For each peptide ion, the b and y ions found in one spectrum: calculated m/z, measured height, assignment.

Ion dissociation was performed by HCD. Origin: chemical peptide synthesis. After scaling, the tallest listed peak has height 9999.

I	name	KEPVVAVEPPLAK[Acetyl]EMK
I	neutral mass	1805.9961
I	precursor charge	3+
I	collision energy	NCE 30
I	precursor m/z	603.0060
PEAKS
mz:147.113 height:600 ion:y1; mz:258.145 height:500 ion:b2; mz:278.153 height:500 ion:y2; mz:312.689 height:600 ion:b6(2+); mz:362.224 height:300 ion:b7(2+);
mz:429.741 height:1899 ion:y7(2+); mz:454.266 height:500 ion:b4; mz:478.268 height:9999 ion:y8(2+); mz:553.334 height:1100 ion:b5; mz:577.301 height:500 ion:y4;
mz:624.372 height:3798 ion:b6; mz:648.339 height:900 ion:y5; mz:723.440 height:1999 ion:b7; mz:761.423 height:900 ion:y6; mz:852.483 height:2500 ion:b8;
mz:858.475 height:3501 ion:y7; mz:955.528 height:5097 ion:y8; mz:1084.571 height:400 ion:y9

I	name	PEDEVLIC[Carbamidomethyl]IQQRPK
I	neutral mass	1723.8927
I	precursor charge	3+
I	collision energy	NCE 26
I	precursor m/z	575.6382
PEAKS
mz:147.113 height:100 ion:y1; mz:227.103 height:2700 ion:b2; mz:244.166 height:800 ion:y2; mz:328.696 height:300 ion:y5(2+); mz:342.130 height:1000 ion:b3;
mz:385.238 height:600 ion:y6(2+); mz:400.267 height:600 ion:y3; mz:465.253 height:1800 ion:y7(2+); mz:471.172 height:1000 ion:b4; mz:521.795 height:1400 ion:y8(2+);
mz:528.325 height:1600 ion:y4; mz:570.241 height:1700 ion:b5; mz:578.337 height:1700 ion:y9(2+); mz:627.871 height:1200 ion:y10(2+); mz:656.384 height:3100 ion:y5;
mz:683.325 height:3401 ion:b6; mz:692.392 height:1300 ion:y11(2+); mz:741.375 height:900 ion:b12(2+); mz:749.906 height:9999 ion:y12(2+); mz:769.468 height:1999 ion:y6;
mz:796.409 height:1200 ion:b7; mz:814.427 height:7402 ion:y13(2+); mz:929.499 height:2700 ion:y7; mz:956.439 height:600 ion:b8; mz:1042.583 height:700 ion:y8;
mz:1155.667 height:200 ion:y9

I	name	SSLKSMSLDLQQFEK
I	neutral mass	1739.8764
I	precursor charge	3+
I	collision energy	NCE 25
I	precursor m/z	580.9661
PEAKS
mz:147.113 height:2600 ion:y1; mz:175.071 height:1999 ion:b2; mz:276.155 height:1400 ion:y2; mz:288.155 height:200 ion:b3; mz:340.174 height:900 ion:y5(2+);
mz:361.181 height:700 ion:b7(2+); mz:396.716 height:2400 ion:y6(2+); mz:416.250 height:500 ion:b4; mz:417.723 height:300 ion:b8(2+); mz:423.224 height:2700 ion:y3;
mz:454.230 height:700 ion:y7(2+); mz:475.237 height:3501 ion:b9(2+); mz:503.282 height:600 ion:b5; mz:510.772 height:600 ion:y8(2+); mz:531.779 height:1000 ion:b10(2+);
mz:551.282 height:5600 ion:y4; mz:595.808 height:600 ion:b11(2+); mz:634.323 height:1600 ion:b6; mz:659.837 height:700 ion:b12(2+); mz:663.324 height:1300 ion:y11(2+);
mz:679.341 height:9999 ion:y5; mz:721.355 height:7099 ion:b7; mz:727.371 height:800 ion:y12(2+); mz:733.371 height:300 ion:b13(2+); mz:783.913 height:1700 ion:y13(2+);
mz:792.425 height:5898 ion:y6; mz:797.893 height:100 ion:b14(2+); mz:827.429 height:400 ion:y14(2+); mz:834.439 height:2099 ion:b8; mz:907.452 height:9999 ion:y7;
mz:949.466 height:9799 ion:b9; mz:1020.536 height:900 ion:y8; mz:1062.550 height:1000 ion:b10; mz:1107.568 height:300 ion:y9; mz:1190.609 height:400 ion:b11;
mz:1325.641 height:200 ion:y11

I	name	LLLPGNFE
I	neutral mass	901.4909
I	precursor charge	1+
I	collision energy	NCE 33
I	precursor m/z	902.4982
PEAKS
mz:227.175 height:1400 ion:b2; mz:295.129 height:500 ion:y2; mz:340.259 height:200 ion:b3; mz:409.172 height:400 ion:y3; mz:466.193 height:200 ion:y4;
mz:563.246 height:9999 ion:y5; mz:676.330 height:1700 ion:y6

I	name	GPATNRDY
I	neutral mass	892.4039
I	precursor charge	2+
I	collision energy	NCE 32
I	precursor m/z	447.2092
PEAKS
mz:155.081 height:3601 ion:b2; mz:182.081 height:300 ion:y1; mz:226.119 height:1000 ion:b3; mz:418.698 height:1500 ion:y7(2+); mz:453.209 height:400 ion:y3;
mz:567.252 height:2099 ion:y4; mz:668.300 height:6098 ion:y5; mz:739.337 height:9999 ion:y6

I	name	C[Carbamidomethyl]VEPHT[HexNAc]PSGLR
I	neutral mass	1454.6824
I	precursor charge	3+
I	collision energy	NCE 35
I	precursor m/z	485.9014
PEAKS
mz:175.119 height:1999 ion:y1; mz:260.106 height:4099 ion:b2; mz:265.158 height:600 ion:y5(2+); mz:389.149 height:800 ion:b3; mz:432.257 height:700 ion:y4;
mz:529.309 height:9999 ion:y5

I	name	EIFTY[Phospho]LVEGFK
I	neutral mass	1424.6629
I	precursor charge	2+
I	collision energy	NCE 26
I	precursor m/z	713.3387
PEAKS
mz:147.113 height:400 ion:y1; mz:243.134 height:1700 ion:b2; mz:294.181 height:200 ion:y2; mz:351.203 height:1200 ion:y3; mz:390.202 height:300 ion:b3;
mz:480.245 height:1200 ion:y4; mz:491.250 height:100 ion:b4; mz:518.741 height:2199 ion:y8(2+); mz:579.314 height:900 ion:y5; mz:592.275 height:9999 ion:y9(2+);
mz:648.817 height:200 ion:y10(2+); mz:692.398 height:1200 ion:y6; mz:935.427 height:2500 ion:y7; mz:1036.475 height:3701 ion:y8; mz:1183.543 height:3501 ion:y9